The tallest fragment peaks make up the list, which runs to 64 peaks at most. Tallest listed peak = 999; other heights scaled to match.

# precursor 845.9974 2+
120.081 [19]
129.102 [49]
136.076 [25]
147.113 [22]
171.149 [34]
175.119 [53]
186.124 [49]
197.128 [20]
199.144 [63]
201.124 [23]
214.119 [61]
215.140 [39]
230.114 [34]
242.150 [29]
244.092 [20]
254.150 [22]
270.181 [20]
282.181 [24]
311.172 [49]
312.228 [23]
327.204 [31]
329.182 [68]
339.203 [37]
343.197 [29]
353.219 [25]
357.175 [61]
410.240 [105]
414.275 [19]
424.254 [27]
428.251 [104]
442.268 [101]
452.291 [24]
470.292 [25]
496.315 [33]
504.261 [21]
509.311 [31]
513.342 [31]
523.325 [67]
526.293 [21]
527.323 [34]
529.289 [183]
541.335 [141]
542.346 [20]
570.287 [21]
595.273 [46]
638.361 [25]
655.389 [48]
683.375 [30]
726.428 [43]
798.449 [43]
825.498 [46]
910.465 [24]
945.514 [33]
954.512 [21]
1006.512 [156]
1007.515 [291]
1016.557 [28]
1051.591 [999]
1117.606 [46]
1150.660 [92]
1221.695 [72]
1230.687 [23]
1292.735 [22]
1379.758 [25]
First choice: VVLSAAVPEVAPLAGAAR (prob. 99%)
PTMs: none; Monoisotopic mass: 1689.9778 Da; Precursor mass error: +1.5 ppm; Share of listed intensity explained: 54%; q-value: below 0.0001; Protein match: Diaminopimelate epimerase (dapF, Q0RDX7)
Annotated peaks:
171.149	a2
175.119	y1
197.128	internal VP
199.144	b2
201.124	internal LS
230.114	internal SAA
242.150	internal AAV
282.181	internal APL
312.228	b3
329.182	internal SAAV
339.203	internal AAVP
343.197	internal LSAA
353.219	internal APLA
410.240	internal PLAGA
452.291	b5-18
513.342	a6
523.325	b6-18
541.335	b6
638.361	y7-17
655.389	y7
726.428	y8
825.498	y9
1051.591	y11
1150.660	y12
1221.695	y13
1292.735	y14
1379.758	y15

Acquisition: The biological source of the sample is Frankia alni ACN14a. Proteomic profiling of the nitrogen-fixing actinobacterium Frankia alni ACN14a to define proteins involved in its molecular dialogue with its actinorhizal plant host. For digestion, trypsin was used. The measurements were made on Q Exactive.